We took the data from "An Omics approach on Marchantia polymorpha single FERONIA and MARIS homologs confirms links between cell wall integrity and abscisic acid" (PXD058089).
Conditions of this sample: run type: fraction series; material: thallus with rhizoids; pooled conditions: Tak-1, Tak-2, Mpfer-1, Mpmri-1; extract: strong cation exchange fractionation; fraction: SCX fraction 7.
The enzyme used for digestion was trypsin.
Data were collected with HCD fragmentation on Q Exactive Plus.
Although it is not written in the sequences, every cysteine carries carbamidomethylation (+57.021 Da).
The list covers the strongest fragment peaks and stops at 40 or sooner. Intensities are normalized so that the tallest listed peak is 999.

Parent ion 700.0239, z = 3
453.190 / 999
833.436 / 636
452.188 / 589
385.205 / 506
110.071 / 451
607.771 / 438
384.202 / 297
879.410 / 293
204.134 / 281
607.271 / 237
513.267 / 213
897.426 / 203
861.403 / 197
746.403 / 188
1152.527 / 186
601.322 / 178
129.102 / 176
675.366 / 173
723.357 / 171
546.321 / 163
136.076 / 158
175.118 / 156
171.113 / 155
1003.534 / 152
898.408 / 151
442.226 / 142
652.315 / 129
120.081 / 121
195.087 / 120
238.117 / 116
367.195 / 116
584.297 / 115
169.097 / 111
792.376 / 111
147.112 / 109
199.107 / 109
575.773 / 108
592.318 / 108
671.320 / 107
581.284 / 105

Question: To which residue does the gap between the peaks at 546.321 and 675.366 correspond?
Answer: Difference 129.045, in line with glutamate (E) (residue mass 129.043).

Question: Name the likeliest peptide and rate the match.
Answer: CVLHAAASSPTGLSAETQIGK, 0.99

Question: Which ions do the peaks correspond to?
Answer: 833.436: y8 | 110.071: immonium H | 879.410: b9-18 | 204.134: y2 | 897.426: b9 | 746.403: y7 | 1152.527: b12 | 601.322: y12^2 | 129.102: y1-18 | 675.366: y6 | 723.357: b7 | 546.321: y5 | 171.113: GL internal | 1003.534: y10 | 652.315: b6 | 792.376: b8-18 | 147.112: y1 | 199.107: PT internal | 592.318: y12-18^2 | 581.284: b5

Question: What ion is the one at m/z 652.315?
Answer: The m/z 652.315 peak is b6, meaning the first 6 residues (CVLHAA), charge 1+.

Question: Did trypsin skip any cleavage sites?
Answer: No, none.

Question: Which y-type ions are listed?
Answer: y1, y2, y5, y6, y7, y8, y10 and y12.

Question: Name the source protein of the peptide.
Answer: Uncharacterized protein (AXG93_48s1260, A0A176VVE0), residues 134 to 154 (shared; other genes: 1).